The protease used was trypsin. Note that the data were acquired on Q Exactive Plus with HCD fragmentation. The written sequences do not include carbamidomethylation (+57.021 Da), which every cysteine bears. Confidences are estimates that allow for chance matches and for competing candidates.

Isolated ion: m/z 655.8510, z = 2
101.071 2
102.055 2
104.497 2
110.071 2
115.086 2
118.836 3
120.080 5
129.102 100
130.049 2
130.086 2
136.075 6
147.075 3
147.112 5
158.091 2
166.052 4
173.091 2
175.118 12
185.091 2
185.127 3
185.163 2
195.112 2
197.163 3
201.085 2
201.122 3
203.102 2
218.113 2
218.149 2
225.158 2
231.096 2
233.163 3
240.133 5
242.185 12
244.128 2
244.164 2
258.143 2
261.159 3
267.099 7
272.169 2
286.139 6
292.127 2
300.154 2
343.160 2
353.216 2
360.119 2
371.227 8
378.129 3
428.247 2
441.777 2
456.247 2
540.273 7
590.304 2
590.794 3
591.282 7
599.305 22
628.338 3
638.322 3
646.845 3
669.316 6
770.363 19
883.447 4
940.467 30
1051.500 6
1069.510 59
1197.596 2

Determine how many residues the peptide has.
Residues: 11.

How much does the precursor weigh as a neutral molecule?
The calculation (m/z − 1.00728) × 2 returns 1309.687 Da.

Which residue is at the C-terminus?
Arginine (R)

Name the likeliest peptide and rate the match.
IKEGLTETTYR
Estimated confidence: firm

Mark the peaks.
[(175.118, "y1"), (540.273, "y4"), (669.316, "y5"), (770.363, "y6"), (883.447, "y7"), (940.467, "y8"), (1069.510, "y9"), (1197.596, "y10"), (599.305, "y10++"), (242.185, "b2"), (371.227, "b3"), (428.247, "b4"), (158.091, "y1-NH3"), (1051.500, "y9-H2O"), (590.304, "y10-H2O++"), (590.794, "y10-NH3++"), (225.158, "b2-NH3"), (353.216, "b3-H2O"), (646.845, "precursor-H2O++"), (185.091, "internal TT-H2O"), (203.102, "internal TT"), (231.096, "internal TE"), (240.133, "internal KE-H2O"), (258.143, "internal KE"), (300.154, "internal EGL"), (102.055, "imm. E"), (136.075, "imm. Y")]

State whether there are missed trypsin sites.
1 (after K2).

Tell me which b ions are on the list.
b2, b3 and b4.

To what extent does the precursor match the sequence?
By calculation the m/z is 655.8512, which means an error of -0.3 ppm.

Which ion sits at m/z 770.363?
The peak at m/z 770.363 belongs to y6, i.e. the last 6 residues (TETTYR), charge 1+.